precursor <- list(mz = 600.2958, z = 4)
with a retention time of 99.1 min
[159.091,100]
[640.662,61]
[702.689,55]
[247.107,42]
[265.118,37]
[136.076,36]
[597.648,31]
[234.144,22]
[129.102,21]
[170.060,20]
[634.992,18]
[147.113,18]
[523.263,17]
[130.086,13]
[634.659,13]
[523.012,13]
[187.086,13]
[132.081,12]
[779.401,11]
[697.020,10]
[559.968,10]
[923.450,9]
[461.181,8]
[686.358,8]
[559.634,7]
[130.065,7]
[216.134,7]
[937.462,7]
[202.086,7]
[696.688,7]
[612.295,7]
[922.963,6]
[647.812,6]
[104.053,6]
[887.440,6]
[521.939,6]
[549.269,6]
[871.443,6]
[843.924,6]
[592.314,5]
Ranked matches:
- EYWENLRIASGRPYNPSMSK: 0.99
Modifications: none
Precursor error: +0.2 ppm
Protein: Betaine--homocysteine S-methyltransferase 1 (BHMT, Q93088)
Taxon: Homo sapiens
Residues whose order the peaks leave open: E1-Y2, R7-I8, S10-N15, P16-M18
Peak assignments:
147.113: y1
234.144: y2
549.269: y5
612.295: y11++
647.812: y12++
521.939: y14+++
559.634: y15+++
597.648: y16+++
640.662: y17+++
702.689: y18+++
129.102: y1-H2O
130.086: y1-NH3
216.134: y2-H2O
461.181: b3-H2O
265.118: a2
104.053: immonium M
136.076: immonium Y
159.091: immonium W
559.968: y15+++ M+1

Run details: The sample comes from Homo sapiens. Sample details: method: Q Exactive, LC-MS/MS. The digestion used trypsin. The fragmentation method was HCD.